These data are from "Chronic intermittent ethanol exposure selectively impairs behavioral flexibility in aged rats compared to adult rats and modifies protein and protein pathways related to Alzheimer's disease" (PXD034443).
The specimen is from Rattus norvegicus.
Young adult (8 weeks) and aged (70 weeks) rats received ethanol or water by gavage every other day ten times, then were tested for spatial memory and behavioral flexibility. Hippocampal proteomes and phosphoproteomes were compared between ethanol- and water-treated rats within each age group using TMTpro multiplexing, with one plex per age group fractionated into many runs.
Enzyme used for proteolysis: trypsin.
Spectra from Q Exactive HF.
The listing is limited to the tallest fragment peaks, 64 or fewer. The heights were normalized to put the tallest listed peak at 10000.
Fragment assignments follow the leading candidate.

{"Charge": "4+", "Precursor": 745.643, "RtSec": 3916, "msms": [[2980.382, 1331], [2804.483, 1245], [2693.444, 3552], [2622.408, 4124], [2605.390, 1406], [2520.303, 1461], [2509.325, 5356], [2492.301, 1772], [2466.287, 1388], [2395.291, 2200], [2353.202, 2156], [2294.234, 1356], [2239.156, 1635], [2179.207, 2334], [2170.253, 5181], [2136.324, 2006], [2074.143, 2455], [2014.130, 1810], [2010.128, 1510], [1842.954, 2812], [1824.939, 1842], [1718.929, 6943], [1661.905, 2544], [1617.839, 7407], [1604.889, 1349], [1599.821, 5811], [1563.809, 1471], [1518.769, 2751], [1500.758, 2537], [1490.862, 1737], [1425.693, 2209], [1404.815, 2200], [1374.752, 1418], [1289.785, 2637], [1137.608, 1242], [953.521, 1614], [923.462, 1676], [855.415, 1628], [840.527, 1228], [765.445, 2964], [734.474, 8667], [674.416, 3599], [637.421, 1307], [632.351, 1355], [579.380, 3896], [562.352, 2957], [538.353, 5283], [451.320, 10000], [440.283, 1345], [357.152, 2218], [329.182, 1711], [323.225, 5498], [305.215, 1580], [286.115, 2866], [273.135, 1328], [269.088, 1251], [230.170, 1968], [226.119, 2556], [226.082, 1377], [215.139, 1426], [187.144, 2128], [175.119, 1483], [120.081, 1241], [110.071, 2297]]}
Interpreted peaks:
110.071	immonium H
120.081	immonium F
305.215	tag ion
451.320	y1
562.352	y2-NH3
579.380	y2
765.445	y4
953.521	y6
1137.608	y8
1500.758	b10-H2O
1518.769	b10
1599.821	b11-H2O
1617.839	b11
1661.905	y13
1824.939	b13-H2O
1842.954	b13
Best candidate: [+304.2071]-ENFC[+57.0215]NIHVSLVPQPSSTGEQK[+304.2071]
Confidence in the match: very likely, 90%
Mods: a TMTpro tag on the N-terminus, carbamidomethylation on C4 and a TMTpro tag on K21; Molecular formula: C117[13C]14H209N31[15N]4O41S; Explained intensity: 32%; Backbone bonds with an ion: 8 of 20; Protein's organism: Rattus norvegicus; Neutral mass: 2978.543 Da; Stretches of unproven order: E1-V8, S9-L10, P12-Q13, P14-S15, S16-T17, G18-E19